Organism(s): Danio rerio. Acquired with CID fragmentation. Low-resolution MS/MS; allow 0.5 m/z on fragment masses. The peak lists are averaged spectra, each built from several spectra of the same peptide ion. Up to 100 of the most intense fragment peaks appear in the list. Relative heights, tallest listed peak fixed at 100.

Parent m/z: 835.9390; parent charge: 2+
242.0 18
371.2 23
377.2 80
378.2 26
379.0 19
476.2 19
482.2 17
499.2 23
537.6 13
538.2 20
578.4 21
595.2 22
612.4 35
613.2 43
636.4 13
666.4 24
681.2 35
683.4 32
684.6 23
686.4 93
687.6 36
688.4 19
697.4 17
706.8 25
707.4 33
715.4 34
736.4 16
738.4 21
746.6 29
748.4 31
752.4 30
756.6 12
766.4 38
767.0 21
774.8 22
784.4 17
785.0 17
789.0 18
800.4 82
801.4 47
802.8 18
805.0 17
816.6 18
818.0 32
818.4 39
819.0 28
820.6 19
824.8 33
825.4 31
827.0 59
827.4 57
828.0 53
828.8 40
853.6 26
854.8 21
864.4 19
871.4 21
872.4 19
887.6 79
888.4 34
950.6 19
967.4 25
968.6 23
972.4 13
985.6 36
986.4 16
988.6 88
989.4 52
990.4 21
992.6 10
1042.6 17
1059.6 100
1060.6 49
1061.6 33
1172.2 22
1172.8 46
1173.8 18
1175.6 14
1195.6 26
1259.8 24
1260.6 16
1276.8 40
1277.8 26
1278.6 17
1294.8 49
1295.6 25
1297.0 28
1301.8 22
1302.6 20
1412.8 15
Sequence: IQQEIATSNPLVSDR
Posterior probability: 99%
Also possible: none found
Modified residues: none; Monoisotopic mass: 1669.8635 Da; Backbone bonds with an ion: 10 of 14; Stretches of unproven order: I1-Q2, P10-L11, S13-R15
Fragment assignments: y3 (377.2), y4 (476.2), y6 (686.4), y7 (800.4), y8 (887.6), y9 (988.6), y10 (1059.6), y11 (1172.8), y12 (1301.8), y13++ (715.4), b4 (499.2), b5 (612.4), b6 (683.4), b7 (784.4), b8 (871.4), b9 (985.6), b11 (1195.6), b12 (1294.8), y10-NH3 (1042.6), y13-NH3 (1412.8), b4-NH3 (482.2), b6-NH3 (666.4), b8-H2O (853.6), b12-H2O (1276.8), precursor-H2O++ (827.0), y3 13C (378.2), y6 13C (687.6), y7 13C (801.4), y8 13C (888.4), b9 13C (986.4), y9 13C (989.4), y10 13C (1060.6), y11 13C (1173.8), b12-H2O 13C (1277.8)